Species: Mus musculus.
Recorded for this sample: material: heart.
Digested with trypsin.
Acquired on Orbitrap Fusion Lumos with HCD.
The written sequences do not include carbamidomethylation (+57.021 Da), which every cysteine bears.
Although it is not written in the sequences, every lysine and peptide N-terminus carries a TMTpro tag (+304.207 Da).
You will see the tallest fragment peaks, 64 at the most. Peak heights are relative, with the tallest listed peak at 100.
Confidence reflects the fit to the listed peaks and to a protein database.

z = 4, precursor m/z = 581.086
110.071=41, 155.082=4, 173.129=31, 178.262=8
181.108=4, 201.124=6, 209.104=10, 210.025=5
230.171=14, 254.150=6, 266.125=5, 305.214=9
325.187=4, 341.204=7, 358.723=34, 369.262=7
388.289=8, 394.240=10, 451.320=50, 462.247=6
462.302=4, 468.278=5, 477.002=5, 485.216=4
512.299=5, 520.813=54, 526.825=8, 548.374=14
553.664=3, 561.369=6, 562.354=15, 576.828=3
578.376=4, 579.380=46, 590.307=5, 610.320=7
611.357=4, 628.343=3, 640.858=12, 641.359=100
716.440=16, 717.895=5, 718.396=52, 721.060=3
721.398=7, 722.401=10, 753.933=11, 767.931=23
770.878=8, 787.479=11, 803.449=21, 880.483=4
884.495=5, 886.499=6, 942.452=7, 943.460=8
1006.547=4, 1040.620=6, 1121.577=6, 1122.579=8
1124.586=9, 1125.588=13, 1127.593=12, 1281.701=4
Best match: KWEGGDPGVAHQK
Estimated probability: 99%
Chemical formula: C86[13C]21H168N22[15N]6O28
Matched intensity: 68%
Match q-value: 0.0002
From protein: Heat shock 70 kDa protein 12B (Hspa12b, Q9CZJ2)
Residues: 90-102
Protein's organism: Mus musculus
Neutral mass: 2320.315 Da
Fragment ions: 110.07: immonium H, 155.08: PG internal, 181.11: AH-CO internal, 209.10: AH internal, 254.15: PGV internal, 266.13: HQ internal, 305.21: intact tag, 325.19: PGVA internal, 358.72: y3 2+, 369.26: b1 2+, 394.24: y4 2+, 451.32: y1, 462.25: PGVAH internal, 462.30: b2 2+, 512.30: y7-NH3 2+, 520.81: y7 2+, 526.83: b3 2+, 561.37: y2-H2O, 562.35: y2-NH3, 576.83: precursor-NH3 4+, 579.38: y2, 590.31: PGVAHQ internal, 641.36: b6 2+, 716.44: y3, 718.40: b8 2+, 767.93: b9 2+, 787.48: y4, 803.45: b10 2+, 1040.62: y7, 1281.70: b6